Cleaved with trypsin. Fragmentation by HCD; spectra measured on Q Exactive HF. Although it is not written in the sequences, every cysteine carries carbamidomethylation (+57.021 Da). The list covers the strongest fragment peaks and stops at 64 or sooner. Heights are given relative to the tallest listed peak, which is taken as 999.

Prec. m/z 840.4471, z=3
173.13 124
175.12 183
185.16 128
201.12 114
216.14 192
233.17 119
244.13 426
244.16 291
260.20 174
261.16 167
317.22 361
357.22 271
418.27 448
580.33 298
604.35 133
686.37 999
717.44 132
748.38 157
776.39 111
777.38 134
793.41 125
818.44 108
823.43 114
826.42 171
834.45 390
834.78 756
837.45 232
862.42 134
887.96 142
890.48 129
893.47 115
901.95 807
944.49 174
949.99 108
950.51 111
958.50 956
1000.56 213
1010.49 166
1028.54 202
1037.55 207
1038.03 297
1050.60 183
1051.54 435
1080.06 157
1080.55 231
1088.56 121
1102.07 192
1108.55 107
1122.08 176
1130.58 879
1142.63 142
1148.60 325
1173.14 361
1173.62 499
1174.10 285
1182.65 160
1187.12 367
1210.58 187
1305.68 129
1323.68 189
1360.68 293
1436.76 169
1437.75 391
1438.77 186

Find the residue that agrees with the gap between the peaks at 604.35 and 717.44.
Observed 113.09, residue mass 113.08, matched to leucine or isoleucine (L/I).

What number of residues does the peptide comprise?
23 residues in total.

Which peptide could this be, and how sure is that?
RGSFEVTLLRPDGSSAELWTGIK (very strong)

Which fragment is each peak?
201.12 [y4-NH3^2], 260.20 [y2], 317.22 [y3], 418.27 [y4], 580.33 [b10^2], 604.35 [y5], 686.37 [b12^2], 717.44 [y6], 777.38 [b7], 793.41 [b15-NH3^2], 834.45 [p-H2O^3], 834.78 [p-NH3^3], 837.45 [b16^2], 890.48 [b8], 901.95 [b17^2], 949.99 [b18-NH3^2], 958.50 [b18^2], 1051.54 [b19^2], 1102.07 [b20^2], 1122.08 [b21-NH3^2], 1130.58 [b21^2], 1142.63 [b10-NH3], 1148.60 [y11], 1173.14 [y22-H2O^2], 1173.62 [y22-NH3^2], 1187.12 [b22^2], 1360.68 [y13]